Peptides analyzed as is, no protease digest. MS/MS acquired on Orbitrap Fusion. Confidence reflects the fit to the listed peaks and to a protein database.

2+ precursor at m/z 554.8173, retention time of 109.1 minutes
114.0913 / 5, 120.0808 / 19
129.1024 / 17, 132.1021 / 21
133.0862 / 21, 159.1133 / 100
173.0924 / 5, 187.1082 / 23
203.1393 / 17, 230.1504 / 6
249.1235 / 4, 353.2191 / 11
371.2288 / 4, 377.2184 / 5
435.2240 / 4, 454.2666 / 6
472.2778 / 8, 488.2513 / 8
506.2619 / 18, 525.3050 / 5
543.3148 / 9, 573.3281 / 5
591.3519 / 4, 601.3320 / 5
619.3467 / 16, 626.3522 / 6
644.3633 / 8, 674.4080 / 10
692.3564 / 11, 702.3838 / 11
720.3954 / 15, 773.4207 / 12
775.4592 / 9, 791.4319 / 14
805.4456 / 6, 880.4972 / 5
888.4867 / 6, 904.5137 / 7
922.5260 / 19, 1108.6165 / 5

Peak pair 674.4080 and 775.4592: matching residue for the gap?
The difference is 101.0512, which corresponds to threonine (T), residue mass 101.0477.

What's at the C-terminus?
That is leucine or isoleucine (L/I).

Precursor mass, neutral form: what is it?
1107.620 Da, calculated as (m/z − 1.00728) × 2.

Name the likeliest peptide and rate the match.
1) SVFTKELTAL: 0.99

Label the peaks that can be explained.
159.1133 a2, 187.1082 b2, 132.1021 y1, 120.0808 imm. F, 922.5260 y8, 506.2619 internal-FTKE, 203.1393 y2, 692.3564 b6, 353.2191 internal-KEL-H2O, 674.4080 y6, 775.4592 y7, 472.2778 internal-TKEL, 904.5137 y8-H2O, 230.1504 internal-TK, 805.4456 b7, 888.4867 b8-H2O, 173.0924 internal-TA, 114.0913 y1-H2O, 377.2184 internal-FTK, 371.2288 internal-KEL, 435.2240 b4, 249.1235 internal-FT

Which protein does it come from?
Arf-GAP with SH3 domain, ANK repeat and PH domain-containing protein 2 (ASAP2, O43150), residues 102 to 111.

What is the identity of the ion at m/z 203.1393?
Peak m/z 203.1393 -> y2: the last 2 residues (AL), charge 1+.

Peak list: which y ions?
y1, y2, y6, y7 and y8.

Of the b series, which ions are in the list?
b2, b4, b6 and b7.